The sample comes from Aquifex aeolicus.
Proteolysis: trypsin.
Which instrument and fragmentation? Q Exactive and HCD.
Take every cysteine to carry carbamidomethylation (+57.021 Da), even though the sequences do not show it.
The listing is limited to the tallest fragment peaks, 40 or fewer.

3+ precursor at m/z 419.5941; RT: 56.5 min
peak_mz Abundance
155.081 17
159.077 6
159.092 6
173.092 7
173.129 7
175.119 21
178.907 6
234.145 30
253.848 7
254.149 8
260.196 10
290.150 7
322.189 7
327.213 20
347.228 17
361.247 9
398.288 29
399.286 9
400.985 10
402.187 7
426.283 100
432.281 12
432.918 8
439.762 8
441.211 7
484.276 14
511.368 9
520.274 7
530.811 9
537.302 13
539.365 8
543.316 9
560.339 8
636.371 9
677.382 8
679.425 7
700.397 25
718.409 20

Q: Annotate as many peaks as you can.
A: AT-H2O internal (155.081); GT internal (159.077); AT internal (173.092); y2 (260.196); y6-H2O++ (322.189); b3 (327.213); y3 (361.247); a4 (398.288); b4 (426.283); y4 (432.281); b9-H2O++ (439.762); a5 (511.368); b5 (539.365); y5-NH3 (543.316); y5 (560.339); b7-H2O (679.425); y7-H2O (700.397); y7 (718.409)

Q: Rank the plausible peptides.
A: RIGVIGTQATIK
Reliability: 99%